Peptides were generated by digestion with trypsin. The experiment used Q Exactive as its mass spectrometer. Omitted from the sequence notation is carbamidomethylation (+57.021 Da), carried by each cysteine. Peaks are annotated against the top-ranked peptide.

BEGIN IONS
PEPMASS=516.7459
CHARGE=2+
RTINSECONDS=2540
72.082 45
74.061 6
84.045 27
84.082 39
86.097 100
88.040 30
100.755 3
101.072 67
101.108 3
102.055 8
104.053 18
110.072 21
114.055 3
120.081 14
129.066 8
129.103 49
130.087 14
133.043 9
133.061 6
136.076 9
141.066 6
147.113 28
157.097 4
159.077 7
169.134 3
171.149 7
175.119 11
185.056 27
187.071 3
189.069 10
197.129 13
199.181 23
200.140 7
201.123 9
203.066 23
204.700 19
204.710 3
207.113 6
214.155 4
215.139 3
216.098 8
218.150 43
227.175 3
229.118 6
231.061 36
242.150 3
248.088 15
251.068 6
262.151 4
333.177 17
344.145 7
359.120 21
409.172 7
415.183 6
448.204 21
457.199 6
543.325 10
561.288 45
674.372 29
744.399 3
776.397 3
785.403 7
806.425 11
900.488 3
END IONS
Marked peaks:
- 147.113: y1
- 218.150: y2
- 333.177: y3
- 448.204: y4
- 561.288: y5
- 674.372: y6
- 231.061: b2
- 359.120: b3
- 129.103: y1-H2O
- 130.087: y1-NH3
- 200.140: y2-H2O
- 201.123: y2-NH3
- 785.403: y7-NH3
- 88.040: a1
- 203.066: a2
- 159.077: internal DA-CO
- 187.071: internal DA
- 199.181: internal IL-CO
- 214.155: internal QI-CO
- 227.175: internal IL
- 229.118: internal LD
- 242.150: internal QI
- 344.145: internal LDD
- 415.183: internal LDDA
- 84.045: immonium Q-NH3
- 84.082: immonium K-NH3
- 86.097: immonium L/I
- 101.072: immonium Q
- 101.108: immonium K
Putative peptide: DDQILDDAK
Confidence: very high
Theoretical neutral mass: 1031.4771 Da
Precursor error: +0.1 ppm
Backbone bonds with an ion: 7 of 8
Neutral mass: 1031.477 Da